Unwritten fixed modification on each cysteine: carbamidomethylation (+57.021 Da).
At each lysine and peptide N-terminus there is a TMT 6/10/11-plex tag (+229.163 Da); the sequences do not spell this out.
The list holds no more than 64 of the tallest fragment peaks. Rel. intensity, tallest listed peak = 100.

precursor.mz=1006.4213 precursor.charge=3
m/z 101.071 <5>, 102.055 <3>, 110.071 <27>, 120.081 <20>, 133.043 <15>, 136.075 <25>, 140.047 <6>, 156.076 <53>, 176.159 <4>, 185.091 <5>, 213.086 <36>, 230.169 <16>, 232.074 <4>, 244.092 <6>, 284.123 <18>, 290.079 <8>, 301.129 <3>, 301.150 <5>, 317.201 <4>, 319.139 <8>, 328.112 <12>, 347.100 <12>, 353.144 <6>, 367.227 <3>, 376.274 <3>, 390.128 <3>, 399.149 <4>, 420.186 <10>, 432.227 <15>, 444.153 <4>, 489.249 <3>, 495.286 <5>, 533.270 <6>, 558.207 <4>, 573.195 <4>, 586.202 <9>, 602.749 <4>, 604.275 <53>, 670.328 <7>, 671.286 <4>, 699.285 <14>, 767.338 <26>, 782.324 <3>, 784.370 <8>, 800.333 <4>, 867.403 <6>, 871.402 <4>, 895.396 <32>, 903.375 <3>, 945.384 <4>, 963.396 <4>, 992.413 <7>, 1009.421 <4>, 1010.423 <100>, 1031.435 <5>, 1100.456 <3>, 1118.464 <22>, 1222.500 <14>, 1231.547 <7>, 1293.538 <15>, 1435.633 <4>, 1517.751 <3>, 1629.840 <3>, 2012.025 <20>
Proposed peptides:
1. SDGDYQDPDACEGFISCSNHITYH (99%)
Formula: C124[13C]4H182N33[15N]O47S2; Theoretical neutral mass: 3016.2443 Da; Error: -0.7 ppm; Bonds covered: 20 of 23; Neutral mass: 3016.242 Da
Assignments:
b7 1010.423
y1 156.076
b4 604.275
internal DP 213.086
b6 895.396
imm. H 110.071
b5 767.338
imm. Y 136.075
y9 1118.464
imm. F 120.081
internal PDA 284.123
tag ion 230.169
b2 432.227
imm. C(cam) 133.043
b10 1293.538
b9 1222.500
internal DPD 328.112
internal DAC 347.100
y3 420.186
y6 784.370
y2 319.139
internal CE 290.079
b7-H2O 992.413
y10 1231.547
y5 670.328
a6 867.403
y4 533.270
internal QD 244.092
internal DP-CO 185.091
imm. Q 101.071
y8 1031.435
internal PDAC 444.153
internal DPDA 399.149
internal AC 232.074
internal PDACE 573.195
y12 1435.633
y7 871.402
b1 317.201
b3 489.249
y9-H2O 1100.456
imm. E 102.055
y2-H2O 301.129

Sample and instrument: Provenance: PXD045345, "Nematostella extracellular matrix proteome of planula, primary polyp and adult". In terms of species, the sample is from Nematostella vectensis. Conditions of this sample: material: decellularized mesoglea (extracellular matrix). Peptides were generated by digestion with trypsin. The data come from Q Exactive.